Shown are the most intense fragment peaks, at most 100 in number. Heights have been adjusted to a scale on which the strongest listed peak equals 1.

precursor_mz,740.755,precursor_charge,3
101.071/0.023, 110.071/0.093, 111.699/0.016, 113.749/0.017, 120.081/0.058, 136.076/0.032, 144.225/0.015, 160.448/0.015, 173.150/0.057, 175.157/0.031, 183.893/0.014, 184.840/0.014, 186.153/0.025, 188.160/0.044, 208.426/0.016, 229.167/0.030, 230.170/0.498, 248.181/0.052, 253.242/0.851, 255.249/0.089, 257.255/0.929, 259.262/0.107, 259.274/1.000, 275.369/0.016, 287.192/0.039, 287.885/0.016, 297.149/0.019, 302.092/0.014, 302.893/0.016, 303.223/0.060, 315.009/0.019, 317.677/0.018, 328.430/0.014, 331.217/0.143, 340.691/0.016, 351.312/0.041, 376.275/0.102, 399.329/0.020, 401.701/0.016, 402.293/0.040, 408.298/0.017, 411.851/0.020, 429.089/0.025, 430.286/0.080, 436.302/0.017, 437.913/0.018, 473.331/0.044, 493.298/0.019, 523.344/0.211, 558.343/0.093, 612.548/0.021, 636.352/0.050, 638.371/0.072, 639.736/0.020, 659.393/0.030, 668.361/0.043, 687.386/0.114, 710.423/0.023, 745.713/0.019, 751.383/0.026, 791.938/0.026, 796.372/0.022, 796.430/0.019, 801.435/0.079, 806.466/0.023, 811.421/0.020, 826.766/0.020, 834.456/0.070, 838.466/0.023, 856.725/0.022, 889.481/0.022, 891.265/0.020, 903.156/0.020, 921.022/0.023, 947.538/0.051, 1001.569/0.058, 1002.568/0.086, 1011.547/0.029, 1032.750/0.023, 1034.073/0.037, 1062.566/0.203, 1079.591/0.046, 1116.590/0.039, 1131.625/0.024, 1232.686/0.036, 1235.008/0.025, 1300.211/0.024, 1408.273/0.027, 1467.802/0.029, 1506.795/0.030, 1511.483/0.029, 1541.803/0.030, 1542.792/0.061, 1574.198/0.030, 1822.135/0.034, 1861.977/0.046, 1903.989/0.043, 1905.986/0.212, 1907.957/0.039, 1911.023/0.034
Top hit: (+229.16)-TVQEFLDK(+229.16)YDFK(+229.16)
Confidence: 99%
Elemental formula: C96[13C]12H165N18[15N]3O28 | Monoisotopic mass: 2219.2447 Da | Share of listed intensity explained: 27% | Bond coverage: 11 of 11 | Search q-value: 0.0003 | Source protein: Protein N-terminal asparagine amidohydrolase (MGAL_10B020285, A0A8B6F376) | Residues: 16-27 | Species: Mytilus galloprovincialis
Matched peaks: immonium Q 101.071, immonium F 120.081, immonium Y 136.076, tag ion 230.170, a1 303.223, b1 331.217, y1 376.275, a2 402.293, b2 430.286, y2 523.344, b3 558.343, y3 638.371, a4 659.393, b4 687.386, y4 801.435, b5 834.456, b6 947.538, b7 1062.566

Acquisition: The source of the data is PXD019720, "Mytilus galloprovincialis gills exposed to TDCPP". Sample: Mytilus galloprovincialis. Cleaved with trypsin. The instrument in this experiment was LTQ Orbitrap Elite.